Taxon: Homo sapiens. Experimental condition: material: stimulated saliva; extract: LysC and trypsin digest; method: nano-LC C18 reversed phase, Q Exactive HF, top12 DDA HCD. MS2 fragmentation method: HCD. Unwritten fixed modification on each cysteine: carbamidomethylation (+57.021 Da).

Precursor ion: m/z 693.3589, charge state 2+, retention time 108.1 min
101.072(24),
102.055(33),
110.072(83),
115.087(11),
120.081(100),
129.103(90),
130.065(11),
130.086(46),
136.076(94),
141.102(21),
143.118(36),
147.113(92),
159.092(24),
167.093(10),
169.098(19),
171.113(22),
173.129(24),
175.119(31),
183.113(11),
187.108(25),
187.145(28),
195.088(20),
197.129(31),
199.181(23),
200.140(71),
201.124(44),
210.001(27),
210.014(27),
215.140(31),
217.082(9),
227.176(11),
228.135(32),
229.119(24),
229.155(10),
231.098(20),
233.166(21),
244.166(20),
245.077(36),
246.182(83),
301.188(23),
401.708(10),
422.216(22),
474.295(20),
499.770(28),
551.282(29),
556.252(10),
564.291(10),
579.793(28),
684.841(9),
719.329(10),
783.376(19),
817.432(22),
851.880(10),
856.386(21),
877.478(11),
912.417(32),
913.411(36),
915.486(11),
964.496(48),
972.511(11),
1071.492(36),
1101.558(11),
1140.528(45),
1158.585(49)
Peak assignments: 120.081 Imm-F | 147.113 y1 | 129.103 y1-H2O | 246.182 y2 | 110.072 Imm-H | 200.140 a2 | 1158.585 y10 | 964.496 y8 | 130.086 y1-NH3 | 1140.528 b10 | 201.124 int. VE-CO | 143.118 int. IG-CO | 102.055 Imm-E | 228.135 b2 | 912.417 b8 | 551.282 y9 2+ | 579.793 y10 2+ | 229.119 int. VE | 817.432 y7 | 171.113 int. IG | 422.216 b4 | 195.088 int. GH | 474.295 y4 | 783.376 b7 | 1101.558 y9 | 229.155 y2-NH3 | 167.093 int. GH-CO | 684.841 p-NH3 2+
Hits:
1. NIGHFDVEIDVK | 0.99
Mods: none
Molecular formula: C62H96N16O20
Calculated mass: 1384.6987 Da
Error: +3.3 ppm
Matched intensity: 58%
Source protein: Adenosylhomocysteinase (AHCY, P23526)
Residues: 298-309
Precursor neutral mass: 1384.703 Da
Order not shown by the fragments: N1-I2, D6-V7, I9-D10